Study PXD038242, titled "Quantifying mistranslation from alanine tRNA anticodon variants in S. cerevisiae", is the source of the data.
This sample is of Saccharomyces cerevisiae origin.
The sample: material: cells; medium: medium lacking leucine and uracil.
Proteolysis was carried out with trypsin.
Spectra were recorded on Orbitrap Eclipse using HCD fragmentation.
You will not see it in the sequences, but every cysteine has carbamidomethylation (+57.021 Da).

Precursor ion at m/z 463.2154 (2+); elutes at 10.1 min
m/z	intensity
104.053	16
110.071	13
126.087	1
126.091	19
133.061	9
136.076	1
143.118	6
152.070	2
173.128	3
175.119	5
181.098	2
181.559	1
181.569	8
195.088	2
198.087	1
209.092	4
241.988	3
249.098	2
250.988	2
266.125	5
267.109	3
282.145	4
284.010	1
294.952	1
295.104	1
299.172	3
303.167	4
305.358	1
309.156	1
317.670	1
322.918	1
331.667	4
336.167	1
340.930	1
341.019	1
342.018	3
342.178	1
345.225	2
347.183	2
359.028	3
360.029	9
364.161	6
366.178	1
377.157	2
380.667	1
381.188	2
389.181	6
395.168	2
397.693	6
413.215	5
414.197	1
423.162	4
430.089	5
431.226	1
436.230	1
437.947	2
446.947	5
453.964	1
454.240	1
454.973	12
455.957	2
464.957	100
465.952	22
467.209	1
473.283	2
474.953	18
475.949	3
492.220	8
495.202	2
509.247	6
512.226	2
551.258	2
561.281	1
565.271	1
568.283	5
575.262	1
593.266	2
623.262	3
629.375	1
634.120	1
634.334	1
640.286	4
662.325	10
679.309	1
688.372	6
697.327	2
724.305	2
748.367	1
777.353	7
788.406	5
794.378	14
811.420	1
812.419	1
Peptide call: MPEHQK[+42.0106]N (confident)
Modifications: acetylation on K6
Error: +4.2 ppm
Intensity explained: 34%
Observed mass: 924.416 Da
Order taken from the database: none
Fragment matches: imm. M (104.053), imm. H (110.071), imm. K(ac)-NH3 (126.091), y(1) (133.061), imm. K(ac) (143.118), y(2) (303.167), int PEH (364.161), int EHQ-H2O (377.157), y(6)-NH3++ (389.181), int EHQ (395.168), y(6)++ (397.693), y(3)-H2O (413.215), y(3)-NH3 (414.197), y(3) (431.226), int HQK[+42.0106] (436.230), a(4) (467.209), int PEHQ (492.220), b(4) (495.202), y(4)-NH3 (551.258), int EHQK[+42.0106] (565.271), y(4) (568.283), b(5) (623.262), int PEHQK[+42.0106] (662.325), y(5)-H2O (679.309), y(5) (697.327), y(6)-NH3 (777.353), y(6) (794.378)